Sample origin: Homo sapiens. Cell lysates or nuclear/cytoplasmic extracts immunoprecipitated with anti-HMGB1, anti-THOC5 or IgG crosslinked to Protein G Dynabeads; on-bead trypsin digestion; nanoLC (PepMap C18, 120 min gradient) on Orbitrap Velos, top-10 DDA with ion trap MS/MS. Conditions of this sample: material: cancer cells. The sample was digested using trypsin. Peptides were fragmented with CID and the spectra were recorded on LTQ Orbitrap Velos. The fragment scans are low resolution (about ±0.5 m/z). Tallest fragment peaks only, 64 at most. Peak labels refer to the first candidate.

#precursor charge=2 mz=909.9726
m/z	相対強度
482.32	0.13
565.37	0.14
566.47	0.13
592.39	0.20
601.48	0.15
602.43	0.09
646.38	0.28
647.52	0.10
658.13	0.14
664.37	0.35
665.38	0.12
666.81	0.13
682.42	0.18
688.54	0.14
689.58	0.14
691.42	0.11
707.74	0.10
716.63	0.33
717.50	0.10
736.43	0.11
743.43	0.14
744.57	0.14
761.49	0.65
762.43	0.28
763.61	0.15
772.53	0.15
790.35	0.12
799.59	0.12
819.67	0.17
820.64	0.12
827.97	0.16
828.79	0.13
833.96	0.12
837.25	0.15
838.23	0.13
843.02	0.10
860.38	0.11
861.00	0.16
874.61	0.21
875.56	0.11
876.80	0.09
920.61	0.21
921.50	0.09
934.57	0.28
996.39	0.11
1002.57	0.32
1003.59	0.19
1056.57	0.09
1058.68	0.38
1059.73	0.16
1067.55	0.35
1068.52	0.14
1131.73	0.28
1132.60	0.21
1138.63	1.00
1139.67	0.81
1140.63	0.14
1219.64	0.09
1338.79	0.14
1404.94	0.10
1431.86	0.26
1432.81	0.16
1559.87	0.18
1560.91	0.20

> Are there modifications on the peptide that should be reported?
The answer is no.

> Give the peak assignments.
y5 at 601.48; y6 at 688.54; y9 at 1058.68; b5 at 646.38; b6 at 761.49; b7 at 874.61; b8 at 1002.57; b9 at 1131.73; b12 at 1431.86; b12++ at 716.63; b13 at 1559.87; y7-H2O at 799.59; b6-H2O at 743.43; b5 M+1 at 647.52; b6 M+1 at 762.43; b7 M+1 at 875.56; b8 M+1 at 1003.59; y9 M+1 at 1059.73; b9 M+1 at 1132.60; b12 M+1 at 1432.81; b13 M+1 at 1560.91

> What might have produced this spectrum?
{"RPQTYDLQESNVQLK": 0.99}

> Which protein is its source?
Septin-8 (SEPTIN8, Q92599), residues 84 to 98.

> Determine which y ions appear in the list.
y5, y6 and y9.